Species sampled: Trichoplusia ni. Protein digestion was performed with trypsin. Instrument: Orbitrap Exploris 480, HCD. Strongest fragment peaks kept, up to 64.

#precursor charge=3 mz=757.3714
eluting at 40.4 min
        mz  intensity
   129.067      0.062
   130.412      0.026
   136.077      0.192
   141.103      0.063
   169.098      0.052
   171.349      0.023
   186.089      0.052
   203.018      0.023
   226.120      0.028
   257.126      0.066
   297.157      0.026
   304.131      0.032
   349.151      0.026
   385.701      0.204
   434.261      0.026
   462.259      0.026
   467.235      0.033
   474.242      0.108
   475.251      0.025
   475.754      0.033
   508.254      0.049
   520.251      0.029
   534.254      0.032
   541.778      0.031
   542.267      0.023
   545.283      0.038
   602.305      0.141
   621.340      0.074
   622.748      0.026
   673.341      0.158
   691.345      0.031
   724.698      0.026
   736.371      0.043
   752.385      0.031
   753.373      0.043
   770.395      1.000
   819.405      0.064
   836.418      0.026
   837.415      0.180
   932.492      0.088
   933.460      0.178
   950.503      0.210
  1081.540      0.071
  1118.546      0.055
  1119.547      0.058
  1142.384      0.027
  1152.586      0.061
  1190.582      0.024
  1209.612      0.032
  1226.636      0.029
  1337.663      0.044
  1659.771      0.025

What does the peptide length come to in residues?
The peptide is 23 residues long.

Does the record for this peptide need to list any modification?
Nope.

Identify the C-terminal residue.
R (arginine).

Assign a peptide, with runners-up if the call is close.
#1 LQHEIDTIMAGQYPAGAGAGGGR (99%)

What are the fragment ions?
474.242: y6 | 545.283: y7 | 602.305: y8 | 673.341: y9 | 770.395: y10 | 385.701: y10²⁺ | 933.460: y11 | 467.235: y11²⁺ | 1118.546: y13 | 508.254: b4 | 621.340: b5 | 736.371: b6 | 837.415: b7 | 950.503: b8 | 475.754: b8²⁺ | 1081.540: b9 | 1152.586: b10 | 1209.612: b11 | 1337.663: b12 | 753.373: y10-NH3 | 819.405: b7-H2O | 932.492: b8-H2O | 129.067: int(AG) | 141.103: int(PA-CO) | 169.098: int(PA) | 186.089: int(GQ) | 226.120: int(PAG) | 257.126: int(AGQ) | 297.157: int(PAGA) | 349.151: int(GQY) | 136.077: immonium Y | 1119.547: y13 M+1

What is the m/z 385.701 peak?
m/z 385.701 is labelled y10²⁺, which refers to the last 10 residues (PAGAGAGGGR), charge 2+.

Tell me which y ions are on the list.
y6, y7, y8, y9, y10, y11 and y13.

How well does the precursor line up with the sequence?
By calculation the m/z is 757.3709, which means an error of +0.6 ppm.

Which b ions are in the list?
b4, b5, b6, b7, b8, b9, b10, b11 and b12.